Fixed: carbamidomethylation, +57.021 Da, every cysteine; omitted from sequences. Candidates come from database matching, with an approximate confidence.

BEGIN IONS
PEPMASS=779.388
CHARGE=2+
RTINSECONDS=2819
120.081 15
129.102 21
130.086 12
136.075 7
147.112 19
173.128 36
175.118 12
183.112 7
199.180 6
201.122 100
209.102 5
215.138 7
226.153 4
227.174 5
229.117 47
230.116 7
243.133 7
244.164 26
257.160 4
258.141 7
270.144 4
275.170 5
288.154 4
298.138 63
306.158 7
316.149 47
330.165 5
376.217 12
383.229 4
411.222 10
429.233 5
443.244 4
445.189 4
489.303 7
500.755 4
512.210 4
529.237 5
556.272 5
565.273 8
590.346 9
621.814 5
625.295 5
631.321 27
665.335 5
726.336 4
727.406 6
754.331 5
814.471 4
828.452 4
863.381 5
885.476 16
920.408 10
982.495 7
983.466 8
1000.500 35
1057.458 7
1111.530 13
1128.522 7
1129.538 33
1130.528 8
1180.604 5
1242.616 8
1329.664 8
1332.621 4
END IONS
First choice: DLSLEN[Deamidated]GTHTLTQK (near certain)
Molecular formula: C65H108N18O26
Monoisotopic mass: 1556.7682 Da
Explained intensity: 70%
Cleavages seen: 12 of 13
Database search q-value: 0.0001
Protein: DNA (cytosine-5)-methyltransferase 1 (Dnmt1, P13864)
Protein positions: 89-102
Residues the ladder does not order: D1-L2
Peak assignments: 129.102 y(1)-18 | 130.086 y(1)-17 | 147.112 y(1) | 201.122 a(2) | 215.138 internal TL | 229.117 b(2) | 243.133 internal LE | 257.160 y(2)-18 | 258.141 y(2)-17 | 275.170 y(2) | 288.154 a(3) | 298.138 b(3)-18 | 316.149 b(3) | 330.165 internal SLE | 376.217 y(3) | 411.222 b(4)-18 | 429.233 b(4) | 443.244 y(8)^2 | 445.189 internal SLEN[Deamidated] | 489.303 y(4) | 500.755 y(9)^2 | 556.272 y(10)-18^2 | 565.273 y(10)^2 | 590.346 y(5) | 621.814 y(11)^2 | 665.335 y(12)^2 | 727.406 y(6) | 828.452 y(7) | 885.476 y(8) | 982.495 y(9)-18 | 983.466 y(9)-17 | 1000.500 y(9) | 1111.530 y(10)-18 | 1129.538 y(10) | 1242.616 y(11) | 1329.664 y(12)

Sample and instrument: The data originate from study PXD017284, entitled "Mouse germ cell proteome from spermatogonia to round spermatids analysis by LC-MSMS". Taxonomy: Mus musculus. Experimental condition: material: male germ cells; fraction: fraction 1. Cleaved with trypsin. MS/MS on Q Exactive HF, fragmentation by HCD.